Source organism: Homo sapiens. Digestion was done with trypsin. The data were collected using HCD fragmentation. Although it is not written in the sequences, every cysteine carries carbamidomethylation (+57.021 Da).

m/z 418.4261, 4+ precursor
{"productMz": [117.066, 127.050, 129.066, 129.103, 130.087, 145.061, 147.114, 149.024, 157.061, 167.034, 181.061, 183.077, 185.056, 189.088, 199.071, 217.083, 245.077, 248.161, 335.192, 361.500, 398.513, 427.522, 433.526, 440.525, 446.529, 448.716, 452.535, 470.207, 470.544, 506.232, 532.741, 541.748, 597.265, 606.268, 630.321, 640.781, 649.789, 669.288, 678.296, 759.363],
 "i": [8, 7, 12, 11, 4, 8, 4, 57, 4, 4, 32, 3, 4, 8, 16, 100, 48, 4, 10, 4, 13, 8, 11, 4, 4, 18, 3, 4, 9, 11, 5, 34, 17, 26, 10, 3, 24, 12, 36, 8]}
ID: DEAGSEADHEGTHSTK
Conf.: 99%
Lower-ranked matches: n/a
Modifications: none
Formula: C65H99N21O31
Calculated mass: 1669.6816 Da
Precursor mass error: -3.8 ppm
Cleavages seen: 12 of 15
From protein: Fibrinogen alpha chain (FGA, P02671)
Residues: 605-620
Species: Homo sapiens
Precursor neutral mass: 1669.675 Da
Order taken from the database: D1-E2, G11-H13
Fragment matches: 217.083 a2; 245.077 b2; 678.296 y13++; 541.748 y10++; 606.268 y11++; 649.789 y12++; 448.716 y8++; 597.265 y11-H2O++; 669.288 y13-H2O++; 129.066 int AG; 433.526 y12+++; 506.232 y9++; 129.103 y1-H2O; 630.321 y6; 335.192 y3; 189.088 int ST; 759.363 y7; 117.066 int GS-CO; 145.061 int GS; 127.050 int GS-H2O; 532.741 y10-H2O++; 130.087 y1-NH3; 361.500 y10+++; 248.161 y2; 147.114 y1; 452.535 y13+++; 640.781 y12-H2O++